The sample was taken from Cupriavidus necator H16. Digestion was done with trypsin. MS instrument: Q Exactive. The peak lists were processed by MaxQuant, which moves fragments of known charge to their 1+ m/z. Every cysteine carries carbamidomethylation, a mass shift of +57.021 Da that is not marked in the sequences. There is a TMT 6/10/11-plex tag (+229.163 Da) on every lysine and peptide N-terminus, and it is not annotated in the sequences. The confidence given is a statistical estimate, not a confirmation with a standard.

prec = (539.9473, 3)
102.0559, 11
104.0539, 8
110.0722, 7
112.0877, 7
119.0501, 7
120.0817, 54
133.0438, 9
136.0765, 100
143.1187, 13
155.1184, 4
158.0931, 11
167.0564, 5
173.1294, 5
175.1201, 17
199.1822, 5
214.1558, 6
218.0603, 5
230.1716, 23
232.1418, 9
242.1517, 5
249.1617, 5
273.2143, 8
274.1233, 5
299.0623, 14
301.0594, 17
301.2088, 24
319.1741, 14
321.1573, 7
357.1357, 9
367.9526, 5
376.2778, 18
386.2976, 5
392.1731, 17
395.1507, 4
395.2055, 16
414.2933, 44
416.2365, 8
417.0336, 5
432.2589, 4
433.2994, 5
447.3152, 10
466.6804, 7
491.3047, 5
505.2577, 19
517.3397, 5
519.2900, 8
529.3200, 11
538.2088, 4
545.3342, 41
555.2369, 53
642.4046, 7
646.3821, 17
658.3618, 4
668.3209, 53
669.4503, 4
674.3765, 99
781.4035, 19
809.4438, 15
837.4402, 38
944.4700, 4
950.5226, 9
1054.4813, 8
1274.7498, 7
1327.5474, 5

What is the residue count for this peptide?
Number of residues: 11.

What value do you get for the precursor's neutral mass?
1616.820 Da, from (m/z − 1.00728) × 3.

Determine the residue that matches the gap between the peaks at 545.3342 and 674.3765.
The two peaks differ by 129.0423; this matches glutamate (E), residue mass 129.0426.

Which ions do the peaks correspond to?
395.2055 = y3 +GRY, 555.2369 = y4 +C, 668.3209 = y5 +L, 781.4035 = y6 +L, 944.4700 = y7 +Y, 301.2088 = b1 +A, 414.2933 = b2 +L, 545.3342 = b3 +M, 674.3765 = b4 +E, 837.4402 = b5 +Y, 950.5226 = b6 +L, 321.1573 = y2-NH3, 538.2088 = y4-NH3, 273.2143 = a1, 386.2976 = a2, 517.3397 = a3, 646.3821 = a4, 809.4438 = a5, 218.0603 = int CG, 274.1233 = int LC, 102.0559 = imm E, 104.0539 = imm M, 112.0877 = imm R-NH3, 133.0438 = imm C(cam), 136.0765 = imm Y, 230.1716 = tag ion

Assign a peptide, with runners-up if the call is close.
ALMEYLLCGRY 99%

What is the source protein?
Ornithine carbamoyltransferase (argF, Q0K783), residues 297 to 307.